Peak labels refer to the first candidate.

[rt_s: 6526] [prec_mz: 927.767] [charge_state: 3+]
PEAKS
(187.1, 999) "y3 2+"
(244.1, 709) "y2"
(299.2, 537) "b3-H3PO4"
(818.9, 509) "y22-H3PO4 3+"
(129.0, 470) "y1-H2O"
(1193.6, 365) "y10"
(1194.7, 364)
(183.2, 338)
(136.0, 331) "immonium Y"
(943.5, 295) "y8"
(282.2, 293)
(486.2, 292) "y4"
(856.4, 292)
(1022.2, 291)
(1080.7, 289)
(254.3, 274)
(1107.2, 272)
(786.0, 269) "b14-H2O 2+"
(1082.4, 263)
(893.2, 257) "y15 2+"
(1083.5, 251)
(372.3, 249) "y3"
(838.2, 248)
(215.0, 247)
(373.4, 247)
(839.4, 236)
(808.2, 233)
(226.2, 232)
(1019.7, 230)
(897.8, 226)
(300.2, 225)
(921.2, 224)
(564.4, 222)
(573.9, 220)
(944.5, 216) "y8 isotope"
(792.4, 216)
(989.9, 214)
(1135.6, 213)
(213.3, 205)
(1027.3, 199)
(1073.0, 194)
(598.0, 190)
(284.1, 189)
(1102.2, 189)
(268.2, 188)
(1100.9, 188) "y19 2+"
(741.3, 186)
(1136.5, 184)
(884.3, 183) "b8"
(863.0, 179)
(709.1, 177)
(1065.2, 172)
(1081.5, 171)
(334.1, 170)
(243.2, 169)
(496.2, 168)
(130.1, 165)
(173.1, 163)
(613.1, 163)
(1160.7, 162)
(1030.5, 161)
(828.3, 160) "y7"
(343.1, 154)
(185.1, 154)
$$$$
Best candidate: NDS[Phospho]PSDTSIVYETVIHDNDLNKPK
Confidence in the match: likely, 75%
Competing matches: NDSPSDTS[Phospho]IVYETVIHDNDLNKPK [unlikely, 5%]; NDSPSDT[Phospho]SIVYETVIHDNDLNKPK [unlikely, 5%]; NDSPSDTSIVYET[Phospho]VIHDNDLNKPK [unlikely, 5%]
The peaks do not settle the modification site.
Protein match: Chromatin structure-remodeling complex subunit RSC7 (NPL6, P32832)
Neutral mass: 2780.279 Da

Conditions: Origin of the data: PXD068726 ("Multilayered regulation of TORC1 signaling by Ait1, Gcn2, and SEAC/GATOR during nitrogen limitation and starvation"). The biological source of the sample is Saccharomyces cerevisiae. The digest was prepared with trypsin. These spectra were measured on Orbitrap Fusion Lumos. MS2 resolution: low (0.5 m/z tolerance).